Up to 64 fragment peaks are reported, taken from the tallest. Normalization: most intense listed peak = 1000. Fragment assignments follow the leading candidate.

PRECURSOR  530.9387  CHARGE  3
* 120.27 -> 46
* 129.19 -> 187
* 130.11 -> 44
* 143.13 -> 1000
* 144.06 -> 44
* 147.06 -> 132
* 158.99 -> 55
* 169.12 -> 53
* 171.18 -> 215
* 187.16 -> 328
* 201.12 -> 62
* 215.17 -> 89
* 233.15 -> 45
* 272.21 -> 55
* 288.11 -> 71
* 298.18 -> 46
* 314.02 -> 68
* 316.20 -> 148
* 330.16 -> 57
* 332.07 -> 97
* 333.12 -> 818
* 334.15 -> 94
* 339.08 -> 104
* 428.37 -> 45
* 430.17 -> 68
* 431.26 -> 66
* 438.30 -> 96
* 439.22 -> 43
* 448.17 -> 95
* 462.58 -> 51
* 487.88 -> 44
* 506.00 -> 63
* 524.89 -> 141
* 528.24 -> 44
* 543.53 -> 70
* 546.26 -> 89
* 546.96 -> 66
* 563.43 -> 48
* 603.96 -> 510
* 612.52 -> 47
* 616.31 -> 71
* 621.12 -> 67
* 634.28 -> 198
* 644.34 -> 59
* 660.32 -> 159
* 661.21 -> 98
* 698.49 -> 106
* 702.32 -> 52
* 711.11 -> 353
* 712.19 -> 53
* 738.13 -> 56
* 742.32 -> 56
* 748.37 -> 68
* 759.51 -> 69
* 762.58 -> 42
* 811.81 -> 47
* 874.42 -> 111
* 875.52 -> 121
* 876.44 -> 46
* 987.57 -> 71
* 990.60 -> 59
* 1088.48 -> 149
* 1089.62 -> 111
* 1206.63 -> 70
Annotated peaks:
- 143.13: a2
- 147.06: y1
- 158.99: W immonium
- 171.18: b2
- 272.21: b3
- 316.20: y2-NH3
- 333.12: y2
- 430.17: y3-H2O
- 438.30: y7++
- 448.17: y3
- 524.89: prec-H2O+++
- 546.26: y9++
- 603.96: y10++
- 616.31: y5-H2O
- 634.28: y5
- 660.32: y11++
- 711.11: y12++
- 875.52: y7
- 876.44: y7 iso1
- 990.60: y8
- 1206.63: y10
Peptide matches:
  GLTLDTDLKADDWK (secure, 99%)
PTMs: none | Elemental formula: C70H111N17O25 | Theoretical neutral mass: 1589.7937 Da | Error: +0.4 ppm | Matched intensity: 58% | Bonds covered: 10 of 13 | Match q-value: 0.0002 | Precursor neutral mass: 1589.794 Da | Residues whose order the peaks leave open: G1-L2, L8-K9, A10-D11

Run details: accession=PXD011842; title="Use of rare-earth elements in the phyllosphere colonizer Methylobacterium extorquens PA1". Origin (species): Methylorubrum extorquens PA1. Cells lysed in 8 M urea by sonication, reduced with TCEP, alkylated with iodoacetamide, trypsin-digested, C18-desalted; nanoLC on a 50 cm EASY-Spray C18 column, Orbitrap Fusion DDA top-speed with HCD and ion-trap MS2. Conditions of this sample: strain: PA1; material: bacterial cells. Cleavage enzyme: trypsin. Instrument and fragmentation method: Orbitrap Fusion, HCD. Expect fragment mass errors of up to 0.5 m/z.